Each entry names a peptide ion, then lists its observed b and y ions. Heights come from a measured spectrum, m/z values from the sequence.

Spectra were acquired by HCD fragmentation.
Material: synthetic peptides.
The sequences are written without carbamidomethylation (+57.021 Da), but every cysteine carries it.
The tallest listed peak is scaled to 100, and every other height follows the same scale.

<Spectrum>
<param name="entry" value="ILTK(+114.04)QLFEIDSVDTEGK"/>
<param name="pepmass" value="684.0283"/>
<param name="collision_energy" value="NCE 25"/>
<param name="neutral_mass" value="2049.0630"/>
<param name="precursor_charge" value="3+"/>
<mz_array>147.113 204.134 227.175 328.223 333.177 368.180 406.255 425.693 434.225 479.790 482.235 544.311 549.251 570.361 600.853 620.291 648.320 658.366 698.420 701.882 735.352 811.504 850.379 861.931 912.455 958.572 963.463 968.997 1087.615 1092.505 1200.699 1239.574 1352.658 1480.717</mz_array>
<intensity_array>3 9 31 5 4 1 3 3 10 5 8 15 29 3 4 6 19 6 12 2 44 21 100 10 67 11 49 12 32 34 2 12 3 3</intensity_array>
<ion>"y1" "y2" "b2" "b3" "y3" "y7^2+" "b6^2+" "y8^2+" "y4" "b7^2+" "y9^2+" "b8^2+" "y5" "b4" "b9^2+" "y11^2+" "y6" "b10^2+" "b5" "b11^2+" "y7" "b6" "y8" "y14^2+" "y15^2+" "b7" "y9" "y16^2+" "b8" "y10" "b9" "y11" "y12" "y13"</ion>
</Spectrum>

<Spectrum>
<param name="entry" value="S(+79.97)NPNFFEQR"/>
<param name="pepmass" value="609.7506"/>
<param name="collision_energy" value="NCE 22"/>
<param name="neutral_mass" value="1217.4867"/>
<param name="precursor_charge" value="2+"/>
<mz_array>175.119 282.049 303.178 432.220 469.230 493.144 526.251 579.289 640.213 726.357 840.400 937.453</mz_array>
<intensity_array>3 7 6 8 100 1 2 19 3 11 19 30</intensity_array>
<ion>"y1" "b2" "y2" "y3" "y7^2+" "b4" "y8^2+" "y4" "b5" "y5" "y6" "y7"</ion>
</Spectrum>

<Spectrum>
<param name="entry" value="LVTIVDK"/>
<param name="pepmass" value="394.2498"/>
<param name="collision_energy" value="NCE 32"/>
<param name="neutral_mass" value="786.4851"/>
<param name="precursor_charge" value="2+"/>
<mz_array>147.113 213.160 262.140 314.207 361.208 474.292 575.340 674.408</mz_array>
<intensity_array>34 32 99 14 100 17 90 20</intensity_array>
<ion>"y1" "b2" "y2" "b3" "y3" "y4" "y5" "y6"</ion>
</Spectrum>